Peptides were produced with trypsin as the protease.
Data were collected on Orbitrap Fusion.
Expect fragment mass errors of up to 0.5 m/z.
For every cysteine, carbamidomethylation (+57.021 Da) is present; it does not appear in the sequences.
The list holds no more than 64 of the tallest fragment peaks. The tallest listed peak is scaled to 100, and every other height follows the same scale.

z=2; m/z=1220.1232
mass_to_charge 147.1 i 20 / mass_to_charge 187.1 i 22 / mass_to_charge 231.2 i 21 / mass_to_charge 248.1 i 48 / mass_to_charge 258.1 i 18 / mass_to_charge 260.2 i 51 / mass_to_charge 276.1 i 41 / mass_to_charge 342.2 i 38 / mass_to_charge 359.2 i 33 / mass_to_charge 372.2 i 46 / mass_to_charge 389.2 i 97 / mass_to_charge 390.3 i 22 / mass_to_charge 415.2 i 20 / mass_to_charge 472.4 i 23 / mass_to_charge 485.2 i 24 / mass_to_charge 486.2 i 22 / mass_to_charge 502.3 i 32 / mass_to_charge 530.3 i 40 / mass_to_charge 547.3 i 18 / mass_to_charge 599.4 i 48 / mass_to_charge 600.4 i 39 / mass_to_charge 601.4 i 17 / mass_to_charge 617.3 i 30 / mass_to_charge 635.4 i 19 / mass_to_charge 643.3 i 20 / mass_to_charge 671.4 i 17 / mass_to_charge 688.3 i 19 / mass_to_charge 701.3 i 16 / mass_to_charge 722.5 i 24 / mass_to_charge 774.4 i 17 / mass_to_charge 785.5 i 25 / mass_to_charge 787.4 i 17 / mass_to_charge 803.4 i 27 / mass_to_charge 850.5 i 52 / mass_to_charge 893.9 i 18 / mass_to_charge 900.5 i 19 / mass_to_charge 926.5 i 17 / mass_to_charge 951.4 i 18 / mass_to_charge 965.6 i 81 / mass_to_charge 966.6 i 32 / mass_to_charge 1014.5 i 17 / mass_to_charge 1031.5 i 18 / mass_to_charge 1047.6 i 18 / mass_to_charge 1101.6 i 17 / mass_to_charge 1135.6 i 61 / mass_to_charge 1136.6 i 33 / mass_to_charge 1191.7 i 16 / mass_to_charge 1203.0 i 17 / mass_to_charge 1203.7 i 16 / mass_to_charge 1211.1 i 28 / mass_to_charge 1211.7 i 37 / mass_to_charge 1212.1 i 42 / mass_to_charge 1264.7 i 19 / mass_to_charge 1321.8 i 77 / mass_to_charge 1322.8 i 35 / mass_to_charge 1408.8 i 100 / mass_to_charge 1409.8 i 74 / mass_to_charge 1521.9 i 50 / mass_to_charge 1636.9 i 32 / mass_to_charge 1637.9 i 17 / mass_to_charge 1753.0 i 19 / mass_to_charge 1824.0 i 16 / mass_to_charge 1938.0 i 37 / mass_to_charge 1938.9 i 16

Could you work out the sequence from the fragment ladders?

With a charge of 2+, the precursor at m/z 1220.1232 amounts to 2438.232 Da as a neutral molecule.

y series read C-terminus first; origin at water plus a proton (19.018):
y1 147.1: +128.1 = K/Q
y2 260.2: +113.1 = L/I
y3 359.2: +99.0 = V
y4 472.4: +113.2 = L/I
y5 635.4: +163.0 = Y
y6 722.5: +87.1 = S
y7 850.5: +128.0 = K/Q
y8 965.6: +115.1 = D
y10 1135.6: +170.0 = a gap (could be A + V, or G + L/I, in either order)
y11 1264.7: +129.1 = E
y12 1321.8: +57.1 = G
y13 1408.8: +87.0 = S
y14 1521.9: +113.1 = L/I
y15 1636.9: +115.0 = D
y ion 1938.0: +301.1 = a gap (could be D + W, in either order)
Final y -> MH+: 501.2 = a gap of unknown composition

b series, read from the N-terminus, beginning at a proton (1.007):
b2 276.1: +275.1 = a gap (could be C(+57.02) + D, or F + K/Q, or K/Q + M(+15.99), in either order)
b3 389.2: +113.1 = L/I
b4 502.3: +113.1 = L/I
b5 617.3: +115.0 = D
b6 688.3: +71.0 = A
b7 803.4: +115.1 = D
b9 1031.5: +228.1 = a gap (could be D + L/I, or E + V, or M + P, or N + N, in either order)

These singly charged ions give only part of the sequence: <gap 275.1>LLDADDLSGE<gap 170.0>D(K/Q)SYLVL(K/Q). Leu and Ile weigh the same, so both are written L.

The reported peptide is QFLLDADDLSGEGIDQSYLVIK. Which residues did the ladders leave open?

275.1 = QF (calculated 275.127)
170.0 = GI (calculated 170.106)
Total: 2438.222 Da calculated, 2438.232 Da from the precursor.

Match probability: 99%
Fragment ions:
- 147.1: y1
- 260.2: y2
- 359.2: y3
- 472.4: y4
- 635.4: y5
- 722.5: y6
- 850.5: y7
- 965.6: y8
- 1135.6: y10
- 1264.7: y11
- 1321.8: y12
- 1408.8: y13
- 1521.9: y14
- 1636.9: y15
- 1938.0: y18
- 276.1: b2
- 389.2: b3
- 502.3: b4
- 617.3: b5
- 688.3: b6
- 803.4: b7
- 1031.5: b9
- 342.2: y3-NH3
- 258.1: b2-H2O
- 372.2: b3-NH3
- 485.2: b4-NH3
- 599.4: b5-H2O
- 671.4: b6-NH3
- 785.5: b7-H2O
- 900.5: b8-H2O
- 1014.5: b9-NH3
- 1101.6: b10-NH3
- 248.1: a2
- 1211.1: p-H2O 2+
- 1212.1: p-NH3 2+
- 390.3: b3 isotope
- 966.6: y8 isotope
- 1136.6: y10 isotope
- 1322.8: y12 isotope
- 1409.8: y13 isotope
- 1637.9: y15 isotope
- 1938.9: y18 isotope